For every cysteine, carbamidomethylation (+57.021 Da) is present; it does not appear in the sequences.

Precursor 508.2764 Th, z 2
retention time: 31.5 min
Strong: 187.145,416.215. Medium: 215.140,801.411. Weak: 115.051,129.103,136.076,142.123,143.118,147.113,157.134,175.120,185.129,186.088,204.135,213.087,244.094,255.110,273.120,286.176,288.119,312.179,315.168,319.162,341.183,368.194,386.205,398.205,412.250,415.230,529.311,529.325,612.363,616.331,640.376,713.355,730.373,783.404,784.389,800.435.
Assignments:
* 147.113 = y1 +K
* 204.135 = y2 +G
* 319.162 = y3 +N[+0.9840]
* 416.215 = y4 +P
* 616.331 = y6 +SL
* 730.373 = y7 +N
* 801.411 = y8 +A
* 215.140 = b2 +TL
* 286.176 = b3 +A
* 129.103 = y1-H2O
* 398.205 = y4-H2O
* 783.404 = y8-H2O
* 784.389 = y8-NH3
* 187.145 = a2
* 157.134 = internal LA-CO
* 185.129 = internal LA
* 186.088 = internal AN
* 213.087 = internal PN[+0.9840]
* 255.110 = internal ANS-H2O
* 273.120 = internal ANS
* 315.168 = internal NSL
* 386.205 = internal LANS
Suggested sequence: TLANSLPN[+0.9840]GK 0.99
PTMs: deamidation on N8
Molecular formula: C43H74N12O16
Monoisotopic mass: 1014.5346 Da
Intensity explained: 85%
Cleavages seen: 7 of 9
Protein: BEN domain-containing protein 7 (BEND7, Q8N7W2)
Measured neutral mass: 1014.538 Da
Residues the ladder does not order: T1-L2, S5-L6

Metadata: This sample is of Homo sapiens origin. Proteolysis: trypsin. Fragmentation type: HCD.